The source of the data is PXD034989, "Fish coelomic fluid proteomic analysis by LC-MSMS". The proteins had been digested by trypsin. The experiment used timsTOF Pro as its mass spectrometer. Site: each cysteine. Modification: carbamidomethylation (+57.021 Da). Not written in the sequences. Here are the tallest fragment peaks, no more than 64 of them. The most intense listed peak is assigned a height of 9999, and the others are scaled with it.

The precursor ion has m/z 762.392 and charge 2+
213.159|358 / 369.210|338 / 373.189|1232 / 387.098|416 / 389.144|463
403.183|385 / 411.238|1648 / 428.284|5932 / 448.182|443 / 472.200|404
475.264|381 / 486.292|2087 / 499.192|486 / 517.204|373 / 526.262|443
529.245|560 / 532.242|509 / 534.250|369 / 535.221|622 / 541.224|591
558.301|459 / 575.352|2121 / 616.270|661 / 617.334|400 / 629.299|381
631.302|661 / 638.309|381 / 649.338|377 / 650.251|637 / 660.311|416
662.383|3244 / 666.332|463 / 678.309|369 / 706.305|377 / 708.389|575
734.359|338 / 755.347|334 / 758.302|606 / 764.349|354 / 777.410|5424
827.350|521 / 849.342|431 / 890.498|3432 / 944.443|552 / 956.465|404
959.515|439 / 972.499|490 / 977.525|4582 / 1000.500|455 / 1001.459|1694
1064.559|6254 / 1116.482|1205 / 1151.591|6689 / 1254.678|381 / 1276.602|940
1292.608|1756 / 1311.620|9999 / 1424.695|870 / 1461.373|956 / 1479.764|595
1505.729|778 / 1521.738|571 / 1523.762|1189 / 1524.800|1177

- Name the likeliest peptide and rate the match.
  VLCSSSLDSFPALK - 99%

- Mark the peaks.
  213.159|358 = b2 / 369.210|338 = unknown / 373.189|1232 = b3 / 387.098|416 = unknown / 389.144|463 = unknown
403.183|385 = int(SSLD) / 411.238|1648 = unknown / 428.284|5932 = y4 / 448.182|443 = int(LCSS) / 472.200|404 = unknown
475.264|381 = unknown / 486.292|2087 = unknown / 499.192|486 = unknown / 517.204|373 = unknown / 526.262|443 = unknown
529.245|560 = b5-18 / 532.242|509 = unknown / 534.250|369 = unknown / 535.221|622 = unknown / 541.224|591 = unknown
558.301|459 = unknown / 575.352|2121 = y5 / 616.270|661 = b6-18 / 617.334|400 = unknown / 629.299|381 = unknown
631.302|661 = unknown / 638.309|381 = unknown / 649.338|377 = unknown / 650.251|637 = unknown / 660.311|416 = unknown
662.383|3244 = y6 / 666.332|463 = unknown / 678.309|369 = unknown / 706.305|377 = unknown / 708.389|575 = unknown
734.359|338 = unknown / 755.347|334 = unknown / 758.302|606 = unknown / 764.349|354 = unknown / 777.410|5424 = y7
827.350|521 = unknown / 849.342|431 = unknown / 890.498|3432 = y8 / 944.443|552 = unknown / 956.465|404 = unknown
959.515|439 = y9-18 / 972.499|490 = unknown / 977.525|4582 = y9 / 1000.500|455 = unknown / 1001.459|1694 = unknown
1064.559|6254 = y10 / 1116.482|1205 = unknown / 1151.591|6689 = y11 / 1254.678|381 = unknown / 1276.602|940 = unknown
1292.608|1756 = unknown / 1311.620|9999 = y12 / 1424.695|870 = y13 / 1461.373|956 = unknown / 1479.764|595 = unknown
1505.729|778 = unknown / 1521.738|571 = unknown / 1523.762|1189 = precursor / 1524.800|1177 = unknown

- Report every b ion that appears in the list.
  b2 and b3.

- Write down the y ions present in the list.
  y4, y5, y6, y7, y8, y9, y10, y11, y12 and y13.

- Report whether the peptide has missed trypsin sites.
  No site was missed.

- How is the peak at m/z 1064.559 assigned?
  That's y10 at m/z 1064.559, in other words the last 10 residues (SSLDSFPALK), charge 1+.